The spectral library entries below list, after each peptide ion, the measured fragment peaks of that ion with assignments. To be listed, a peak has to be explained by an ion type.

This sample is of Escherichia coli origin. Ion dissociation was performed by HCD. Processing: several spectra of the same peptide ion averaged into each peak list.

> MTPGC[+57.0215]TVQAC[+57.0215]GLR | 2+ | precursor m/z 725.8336
704.345 | 100 y6
609.790 | 95 y11^2
904.473 | 62 y8
175.119 | 57 y1
1218.572 | 56 y11
1121.525 | 55 y10
315.111 | 48 int PGC[+57.0215]
610.284 | 47 y11^2 13C
803.425 | 47 y7
576.296 | 40 y5
1064.495 | 30 y9
205.101 | 22 a2
133.043 | 17 immonium C(cam)
505.259 | 15 y4
Estimated probability: 99%

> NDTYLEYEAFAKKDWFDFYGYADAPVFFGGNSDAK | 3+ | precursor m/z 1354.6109
1138.561 | 100 y11
1209.599 | 57 y12
1615.747 | 44 y16
648.299 | 40 y7
1395.666 | 40 y14
942.438 | 40 y9
1324.627 | 38 y13
313.116 | 32 b3-18
795.368 | 32 y8
476.181 | 31 b4-18
331.127 | 22 b3
1778.822 | 17 y17
494.191 | 16 b4
607.276 | 16 b5
736.319 | 16 b6
1558.729 | 16 y15
1925.896 | 13 y18
591.275 | 11 y6
477.176 | 9 b4-18 13C
1099.463 | 8 b9
1068.988 | 8 b17^2
719.295 | 8 b6-17
1041.505 | 7 y10
1663.767 | 7 y29^2
2040.922 | 7 y19
899.384 | 7 b7
1028.418 | 7 b8
718.308 | 6 b6-18
1121.540 | 6 y11-17
1688.791 | 6 b14
1573.763 | 6 b13
420.211 | 6 y4
590.252 | 5 b5-17
534.255 | 5 y5
1120.543 | 5 y11-18
Estimated probability: 99%

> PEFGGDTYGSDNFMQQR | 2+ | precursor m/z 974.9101
227.102 | 100 b2
1082.465 | 83 y9
199.108 | 63 a2
1245.532 | 43 y10
823.389 | 38 y6
1346.578 | 35 y11
1575.641 | 31 y14
603.240 | 31 b6
175.119 | 28 y1
136.076 | 25 immonium Y
1722.719 | 25 y15
374.171 | 24 b3
431.243 | 22 y3
562.280 | 20 y4
1025.448 | 19 y8
303.177 | 18 y2
938.417 | 17 y7
709.341 | 14 y5
Estimated probability: 99%